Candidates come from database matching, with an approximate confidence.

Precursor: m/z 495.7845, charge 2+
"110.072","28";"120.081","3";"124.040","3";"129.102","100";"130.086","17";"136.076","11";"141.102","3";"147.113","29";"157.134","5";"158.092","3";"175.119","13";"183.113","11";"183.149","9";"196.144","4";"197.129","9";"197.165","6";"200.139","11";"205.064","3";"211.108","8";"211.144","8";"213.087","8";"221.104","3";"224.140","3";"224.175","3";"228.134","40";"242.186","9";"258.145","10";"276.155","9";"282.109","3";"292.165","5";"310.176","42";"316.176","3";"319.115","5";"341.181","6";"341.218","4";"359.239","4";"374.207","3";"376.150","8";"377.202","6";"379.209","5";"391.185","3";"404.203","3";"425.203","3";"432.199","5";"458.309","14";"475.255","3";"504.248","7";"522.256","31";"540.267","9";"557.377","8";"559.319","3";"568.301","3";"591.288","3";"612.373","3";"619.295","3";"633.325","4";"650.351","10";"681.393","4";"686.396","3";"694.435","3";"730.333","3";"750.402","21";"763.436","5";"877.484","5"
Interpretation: LNIKPDYK
Est. probability: 0.99
Alternative assignments: none
Mods: none | Precursor error: -0.1 ppm
Labelled peaks:
- 129.102: y1-18
- 310.176: y2
- 228.134: b2
- 522.256: y4
- 147.113: y1
- 130.086: y1-17
- 200.139: a2
- 136.076: Imm-Y
- 650.351: y5
- 376.150: internal-PDY
- 211.108: b2-17
- 504.248: y4-18
- 341.181: internal-KPD
- 763.436: y6
- 292.165: y2-18
- 877.484: y7
- 681.393: b6
- 341.218: b3
- 633.325: y5-17
- 425.203: y3

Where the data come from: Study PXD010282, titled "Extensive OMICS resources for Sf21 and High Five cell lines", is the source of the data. Species listed for the study: Spodoptera frugiperda and Trichoplusia ni. Conditions of this sample: strain: Sf21; material: cells; extract: tryptic peptides, high pH reversed-phase prefractionated; method: MaxQuant Andromeda peak list, HCD FTMS. The protease used was trypsin. Charge deconvolution was applied to those fragments whose charge was readable.